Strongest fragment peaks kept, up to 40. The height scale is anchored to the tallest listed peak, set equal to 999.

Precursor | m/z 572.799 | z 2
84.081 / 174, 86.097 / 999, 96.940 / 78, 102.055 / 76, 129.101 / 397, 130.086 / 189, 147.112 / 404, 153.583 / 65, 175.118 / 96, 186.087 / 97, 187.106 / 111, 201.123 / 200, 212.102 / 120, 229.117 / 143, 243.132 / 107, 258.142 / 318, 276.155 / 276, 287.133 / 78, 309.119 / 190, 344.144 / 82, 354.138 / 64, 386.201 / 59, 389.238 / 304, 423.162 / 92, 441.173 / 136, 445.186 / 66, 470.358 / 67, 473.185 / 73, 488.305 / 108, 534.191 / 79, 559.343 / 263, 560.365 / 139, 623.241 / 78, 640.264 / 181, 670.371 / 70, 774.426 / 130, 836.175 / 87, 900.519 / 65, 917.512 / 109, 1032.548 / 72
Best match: QGANSQAVIEK - 0.99
Mods: none; Calculated monoisotopic mass: 1143.5884 Da; Explained intensity: 69%; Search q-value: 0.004; Specificity: one end was not made by the enzyme; Order not fixed by the main ion series: Q1-G2, A3-N4, S5-Q6
Peak assignments:
84.081  immonium K-NH3
86.097  immonium L/I
102.055  immonium E
129.101  y1-H2O
130.086  y1-NH3
147.112  y1
186.087  b2
243.132  internal IE
258.142  y2-H2O
276.155  y2
287.133  internal SQA
354.138  b4-NH3
386.201  internal SQAV
389.238  y3
441.173  b5-NH3
488.305  y4
559.343  y5
640.264  b7-NH3
670.371  y6-NH3
774.426  y7

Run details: The sample derives from Nitrospira moscoviensis. Sample details: run type: fraction series; strain: M-1; genome: NZ_CP011801.1; material: cells; medium: NOB mineral salts medium with nitrite; setting: membrane bioreactor, steady state; extract: soluble protein fraction, high pH reversed-phase fractionated; fraction: high pH fraction 1. The proteins were cleaved with trypsin. Source instrument: Q Exactive.